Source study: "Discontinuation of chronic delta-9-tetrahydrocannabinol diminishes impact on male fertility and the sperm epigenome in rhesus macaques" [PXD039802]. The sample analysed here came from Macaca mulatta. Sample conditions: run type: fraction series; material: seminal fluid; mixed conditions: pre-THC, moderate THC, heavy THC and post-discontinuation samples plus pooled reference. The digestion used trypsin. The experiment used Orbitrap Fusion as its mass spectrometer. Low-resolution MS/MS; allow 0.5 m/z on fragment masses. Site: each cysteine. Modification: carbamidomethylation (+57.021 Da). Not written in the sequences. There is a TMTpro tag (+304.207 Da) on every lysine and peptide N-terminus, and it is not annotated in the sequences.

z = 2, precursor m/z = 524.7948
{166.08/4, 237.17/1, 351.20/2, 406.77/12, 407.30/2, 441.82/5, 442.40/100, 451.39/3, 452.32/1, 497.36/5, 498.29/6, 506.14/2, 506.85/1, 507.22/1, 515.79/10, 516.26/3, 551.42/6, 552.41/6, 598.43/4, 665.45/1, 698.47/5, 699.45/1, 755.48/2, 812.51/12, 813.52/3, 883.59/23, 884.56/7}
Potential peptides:
1) FVFGGAF	99%
Mods: only the fixed ones | Precursor mass error: +3.5 ppm | Backbone bonds with an ion: 5 of 6 | Observed mass: 1047.575 Da | Peptide ends: one end was not made by the enzyme
Marked peaks: 883.59 b6; 812.51 b5; 515.79 precursor-H2O++; 884.56 b6 13C; 551.42 b2; 498.29 y5; 698.47 b3; 166.08 y1; 813.52 b5 13C; 755.48 b4; 237.17 y2; 699.45 b3 13C